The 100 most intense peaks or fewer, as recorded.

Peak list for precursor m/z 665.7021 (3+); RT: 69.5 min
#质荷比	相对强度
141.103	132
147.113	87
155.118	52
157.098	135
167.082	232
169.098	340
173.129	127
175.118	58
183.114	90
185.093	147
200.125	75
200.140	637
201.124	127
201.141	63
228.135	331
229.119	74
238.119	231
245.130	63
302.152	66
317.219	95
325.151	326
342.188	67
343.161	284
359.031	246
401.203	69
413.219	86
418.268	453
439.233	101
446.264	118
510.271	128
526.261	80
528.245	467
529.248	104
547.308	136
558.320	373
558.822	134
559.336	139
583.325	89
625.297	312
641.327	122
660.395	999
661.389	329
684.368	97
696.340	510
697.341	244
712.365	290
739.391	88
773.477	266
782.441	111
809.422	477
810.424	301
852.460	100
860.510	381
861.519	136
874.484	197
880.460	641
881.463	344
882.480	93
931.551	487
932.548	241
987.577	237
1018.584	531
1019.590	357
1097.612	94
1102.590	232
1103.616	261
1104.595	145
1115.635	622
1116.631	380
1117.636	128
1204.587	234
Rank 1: APPPFADLAPSASILETGIK, probability 0.99
Modified residues: none | Formula: C92H147N21O28 | Monoisotopic mass: 1994.0724 Da | Mass error: +6.0 ppm | Intensity explained: 69% | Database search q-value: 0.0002 | Protein: ATP synthase F(1) complex catalytic subunit beta, mitochondrial (atp5f1b, Q55CS9) | Precursor neutral mass: 1994.084 Da
Peak labels: 141.103 a2 | 147.113 y1 | 157.098 int(PS-CO) | 167.082 int(PS-H2O) | 169.098 b2 | 185.093 int(PS) | 201.124 y4-NH3++ | 229.119 int(DL) | 245.130 int(PF) | 317.219 y3 | 343.161 int(PSAS) | 401.203 int(LETG) | 413.219 int(PPFA) | 418.268 y4 | 439.233 int(PPPF) | 510.271 b5 | 528.245 int(PPFAD) | 529.248 int(PPFAD) iso1 | 547.308 y5 | 558.320 y11++ | 558.822 y11++ iso1 | 625.297 int(PPPFAD) | 641.327 int(PPFADL) | 660.395 y6 | 696.340 b7 | 697.341 b7 iso1 | 773.477 y7 | 809.422 b8 | 810.424 b8 iso1 | 852.460 a9 | 860.510 y8 | 861.519 y8 iso1 | 880.460 b9 | 881.463 b9 iso1 | 931.551 y9 | 932.548 y9 iso1 | 1018.584 y10 | 1019.590 y10 iso1 | 1097.612 y11-H2O | 1115.635 y11 | 1116.631 y11 iso1 | 1117.636 y11 iso2

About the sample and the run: This sample is of Dictyostelium discoideum origin. The digest was prepared with trypsin. Instrument: Q Exactive (fragmentation by HCD).